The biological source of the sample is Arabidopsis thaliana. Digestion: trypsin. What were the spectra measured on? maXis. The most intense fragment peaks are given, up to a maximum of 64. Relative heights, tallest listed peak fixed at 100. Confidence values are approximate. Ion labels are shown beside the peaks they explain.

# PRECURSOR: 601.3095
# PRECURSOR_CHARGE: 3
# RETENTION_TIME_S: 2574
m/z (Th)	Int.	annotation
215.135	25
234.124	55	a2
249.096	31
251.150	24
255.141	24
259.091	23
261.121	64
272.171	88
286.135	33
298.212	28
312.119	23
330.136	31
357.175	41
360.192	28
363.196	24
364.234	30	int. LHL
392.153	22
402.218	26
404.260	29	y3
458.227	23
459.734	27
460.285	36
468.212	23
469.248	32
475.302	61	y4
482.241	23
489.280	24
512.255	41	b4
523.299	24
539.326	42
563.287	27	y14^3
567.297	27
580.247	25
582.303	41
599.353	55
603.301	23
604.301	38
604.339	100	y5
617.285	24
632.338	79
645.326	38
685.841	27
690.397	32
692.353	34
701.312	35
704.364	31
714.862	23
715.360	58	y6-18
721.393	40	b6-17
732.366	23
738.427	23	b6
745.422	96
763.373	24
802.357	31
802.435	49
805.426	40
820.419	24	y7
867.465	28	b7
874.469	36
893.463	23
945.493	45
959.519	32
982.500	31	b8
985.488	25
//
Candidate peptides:
  NFLHLLEDSEEATKR - 99%
Error: +3.4 ppm
Share of listed intensity explained: 24%
Neutral mass: 1800.907 Da